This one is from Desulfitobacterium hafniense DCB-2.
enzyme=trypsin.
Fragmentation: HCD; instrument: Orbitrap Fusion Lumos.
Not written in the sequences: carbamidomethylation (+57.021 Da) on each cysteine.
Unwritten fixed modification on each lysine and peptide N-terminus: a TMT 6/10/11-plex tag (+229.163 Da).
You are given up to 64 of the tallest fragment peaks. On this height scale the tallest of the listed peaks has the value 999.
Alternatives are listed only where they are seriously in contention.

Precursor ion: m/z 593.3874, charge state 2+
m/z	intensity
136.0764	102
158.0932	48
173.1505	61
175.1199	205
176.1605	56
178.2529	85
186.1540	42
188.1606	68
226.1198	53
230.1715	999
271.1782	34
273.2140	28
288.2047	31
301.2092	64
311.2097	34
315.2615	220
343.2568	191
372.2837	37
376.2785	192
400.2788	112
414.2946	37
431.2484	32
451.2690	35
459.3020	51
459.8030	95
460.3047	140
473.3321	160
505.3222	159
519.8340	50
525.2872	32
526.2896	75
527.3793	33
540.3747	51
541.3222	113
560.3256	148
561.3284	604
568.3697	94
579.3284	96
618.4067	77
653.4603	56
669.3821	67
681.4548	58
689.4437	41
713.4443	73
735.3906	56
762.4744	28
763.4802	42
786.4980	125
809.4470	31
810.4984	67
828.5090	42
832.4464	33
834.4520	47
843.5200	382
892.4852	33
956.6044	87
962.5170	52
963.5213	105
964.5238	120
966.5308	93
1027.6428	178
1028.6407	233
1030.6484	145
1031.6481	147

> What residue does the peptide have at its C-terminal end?
Lysine (K)

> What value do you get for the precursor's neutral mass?
The neutral mass is 1184.760 Da, from (m/z − 1.00728) × 2.

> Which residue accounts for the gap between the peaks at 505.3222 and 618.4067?
Taking the difference yields 113.0845, in agreement with leucine or isoleucine (L/I), residue mass 113.0841.

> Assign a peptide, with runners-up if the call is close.
IGPAIEK
Estimated confidence: 0.99

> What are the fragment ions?
230.17 cleaved tag; 843.52 y6; 315.26 a1; 376.28 y1; 343.26 b1; 505.32 y2; 786.50 y5; 400.28 b2; 568.37 b4; 618.41 y3; 810.50 b6; 681.45 b5; 653.46 a5; 226.12 internal GPA; 540.37 a4; 689.44 y4; 372.28 a2